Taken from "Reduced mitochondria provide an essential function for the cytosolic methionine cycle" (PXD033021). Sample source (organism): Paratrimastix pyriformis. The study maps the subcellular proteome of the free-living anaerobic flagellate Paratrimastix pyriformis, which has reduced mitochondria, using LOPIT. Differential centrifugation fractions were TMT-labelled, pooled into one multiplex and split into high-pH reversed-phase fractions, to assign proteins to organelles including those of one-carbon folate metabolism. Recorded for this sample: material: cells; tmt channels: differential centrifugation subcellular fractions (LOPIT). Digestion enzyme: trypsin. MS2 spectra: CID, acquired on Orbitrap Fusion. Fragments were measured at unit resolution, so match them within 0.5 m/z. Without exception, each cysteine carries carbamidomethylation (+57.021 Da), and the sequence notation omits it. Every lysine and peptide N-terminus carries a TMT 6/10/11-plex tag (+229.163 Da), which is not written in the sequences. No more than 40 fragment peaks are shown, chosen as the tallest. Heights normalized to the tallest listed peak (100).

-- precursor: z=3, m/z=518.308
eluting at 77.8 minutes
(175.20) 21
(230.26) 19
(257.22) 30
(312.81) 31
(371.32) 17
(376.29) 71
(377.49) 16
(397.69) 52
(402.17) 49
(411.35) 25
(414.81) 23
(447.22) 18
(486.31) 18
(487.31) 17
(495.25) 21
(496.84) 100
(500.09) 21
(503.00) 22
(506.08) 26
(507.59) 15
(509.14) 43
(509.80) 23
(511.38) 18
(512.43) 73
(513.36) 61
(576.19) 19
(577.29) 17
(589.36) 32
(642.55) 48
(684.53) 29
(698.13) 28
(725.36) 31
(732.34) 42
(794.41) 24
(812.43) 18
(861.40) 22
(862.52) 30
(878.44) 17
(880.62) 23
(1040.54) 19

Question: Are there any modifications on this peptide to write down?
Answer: None.

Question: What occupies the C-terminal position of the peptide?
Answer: Lysine, symbol K.

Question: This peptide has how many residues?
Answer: It has 10 residues.

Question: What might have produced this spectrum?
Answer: GDLPISVEHK (near certain)

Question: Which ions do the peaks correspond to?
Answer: 376.29 (y(1)), 257.22 (y(2)^2), 642.55 (y(3)), 371.32 (y(4)^2), 414.81 (y(5)^2), 576.19 (y(8)^2), 402.17 (b(2)), 725.36 (b(5)), 812.43 (b(6)), 1040.54 (b(8)), 589.36 (b(9)^2), 495.25 (y(2)-H2O), 794.41 (b(6)-H2O), 397.69 (b(6)-H2O^2), 447.22 (b(7)-H2O^2), 512.43 (p-H2O^3), 377.49 (y(1)+i)